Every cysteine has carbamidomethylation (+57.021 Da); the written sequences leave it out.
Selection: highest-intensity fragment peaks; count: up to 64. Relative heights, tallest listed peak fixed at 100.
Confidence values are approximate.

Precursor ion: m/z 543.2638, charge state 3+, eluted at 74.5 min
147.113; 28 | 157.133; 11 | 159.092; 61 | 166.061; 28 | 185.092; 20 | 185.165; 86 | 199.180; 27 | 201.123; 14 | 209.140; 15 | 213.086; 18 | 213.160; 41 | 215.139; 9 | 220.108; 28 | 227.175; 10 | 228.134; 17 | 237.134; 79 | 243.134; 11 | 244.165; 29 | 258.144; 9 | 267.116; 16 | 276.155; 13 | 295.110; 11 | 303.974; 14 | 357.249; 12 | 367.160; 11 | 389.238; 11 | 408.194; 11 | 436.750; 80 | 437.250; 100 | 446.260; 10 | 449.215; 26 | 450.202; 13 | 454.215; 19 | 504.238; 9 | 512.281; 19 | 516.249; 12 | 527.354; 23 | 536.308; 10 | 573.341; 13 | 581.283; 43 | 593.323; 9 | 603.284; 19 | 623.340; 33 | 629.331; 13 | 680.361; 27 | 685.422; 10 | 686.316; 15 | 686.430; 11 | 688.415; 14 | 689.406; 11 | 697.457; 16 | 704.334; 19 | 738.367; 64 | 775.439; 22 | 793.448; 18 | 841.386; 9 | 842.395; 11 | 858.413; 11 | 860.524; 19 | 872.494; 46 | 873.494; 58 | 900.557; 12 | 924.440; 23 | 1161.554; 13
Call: VHPDPGTWDSFLEK (99%)
PTMs: none; Elemental formula: C75H106N18O23; Monoisotopic mass: 1626.7678 Da; Intensity explained: 33%; Bonds covered: 10 of 13; Measured neutral mass: 1626.770 Da
Fragment assignments: 237.134 b2 | 738.367 y6 | 159.092 imm(W) | 581.283 y10-18(2+) | 623.340 y5 | 147.113 y1 | 449.215 b4 | 924.440 y7 | 454.215 y7-17(2+) | 704.334 b7 | 603.284 b6 | 209.140 a2 | 1161.554 y10-18 | 276.155 y2 | 367.160 PDPG internal | 389.238 y3 | 536.308 y4 | 258.144 y2-18

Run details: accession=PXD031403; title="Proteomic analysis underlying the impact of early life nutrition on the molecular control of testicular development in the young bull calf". The sample under study is from Bos taurus. Experimental condition: material: testes parenchyma. The digesting enzyme was trypsin. These are HCD spectra acquired on Q Exactive.